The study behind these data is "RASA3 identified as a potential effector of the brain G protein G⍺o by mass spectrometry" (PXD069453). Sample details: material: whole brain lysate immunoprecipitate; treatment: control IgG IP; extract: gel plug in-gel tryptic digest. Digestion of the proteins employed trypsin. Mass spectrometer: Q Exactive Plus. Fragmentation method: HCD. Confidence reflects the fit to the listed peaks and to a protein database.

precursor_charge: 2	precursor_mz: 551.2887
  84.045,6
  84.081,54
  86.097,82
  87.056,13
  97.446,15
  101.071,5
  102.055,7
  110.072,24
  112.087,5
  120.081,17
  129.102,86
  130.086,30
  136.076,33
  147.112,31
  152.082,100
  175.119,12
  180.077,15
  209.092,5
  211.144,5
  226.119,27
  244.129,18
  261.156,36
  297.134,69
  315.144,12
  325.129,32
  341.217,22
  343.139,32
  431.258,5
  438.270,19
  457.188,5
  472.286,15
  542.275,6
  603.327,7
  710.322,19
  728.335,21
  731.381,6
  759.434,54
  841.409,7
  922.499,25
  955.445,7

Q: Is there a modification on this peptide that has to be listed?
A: Yes, the peptide has acetylation on the N-terminus.

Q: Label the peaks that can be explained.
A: 84.081 immonium K-17 | 86.097 immonium L/I | 87.056 immonium N | 110.072 immonium H | 129.102 y(1)-18 | 130.086 y(1)-17 | 136.076 immonium Y | 147.112 y(1) | 152.082 a(1) | 180.077 b(1) | 244.129 y(2)-17 | 261.156 y(2) | 315.144 a(2) | 325.129 b(2)-18 | 343.139 b(2) | 431.258 y(4) | 710.322 b(7)-18 | 728.335 b(7) | 759.434 y(8) | 841.409 b(8) | 922.499 y(9)

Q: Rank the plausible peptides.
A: [Acetyl]-HYGGLTGLNK - high

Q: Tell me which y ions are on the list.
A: y1, y2, y4, y8 and y9.